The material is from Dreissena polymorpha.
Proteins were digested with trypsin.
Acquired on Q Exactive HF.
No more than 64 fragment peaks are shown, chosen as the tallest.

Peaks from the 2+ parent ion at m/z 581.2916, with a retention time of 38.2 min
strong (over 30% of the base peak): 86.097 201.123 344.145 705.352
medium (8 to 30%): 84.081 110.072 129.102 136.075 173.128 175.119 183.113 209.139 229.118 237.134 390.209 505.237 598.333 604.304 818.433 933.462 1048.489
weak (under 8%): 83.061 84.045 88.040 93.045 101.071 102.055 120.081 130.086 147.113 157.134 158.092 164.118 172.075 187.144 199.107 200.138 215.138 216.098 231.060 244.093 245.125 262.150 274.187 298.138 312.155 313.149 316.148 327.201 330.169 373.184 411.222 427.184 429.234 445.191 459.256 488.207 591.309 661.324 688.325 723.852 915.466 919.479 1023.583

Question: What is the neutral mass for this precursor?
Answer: In daltons, 1160.569, from (m/z − 1.00728) × 2.

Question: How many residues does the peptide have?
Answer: It has 10 residues.

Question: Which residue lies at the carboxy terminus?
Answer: Arginine, R.

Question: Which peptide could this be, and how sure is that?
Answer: IN[Deamidated]DITVDQSR
Assignment confidence: 99%

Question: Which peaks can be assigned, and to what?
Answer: 86.097 imm L/I; 705.352 y6; 344.145 b3; 201.123 a2; 390.209 y3; 933.462 y8; 229.118 b2; 1048.489 y9; 604.304 y5; 505.237 y4; 818.433 y7; 175.119 y1; 429.234 internal DITV; 84.045 imm Q-NH3; 488.207 y4-NH3; 101.071 imm Q; 262.150 y2; 158.092 y1-NH3; 215.138 internal IT; 373.184 y3-NH3; 245.125 y2-NH3; 445.191 internal N[Deamidated]DIT; 187.144 internal IT-CO; 244.093 internal DQ; 316.148 a3; 688.325 y6-NH3; 231.060 internal N[Deamidated]D; 216.098 internal QS; 88.040 imm D

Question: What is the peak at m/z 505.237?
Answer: m/z 505.237 represents y4, namely the last 4 residues (DQSR), charge 1+.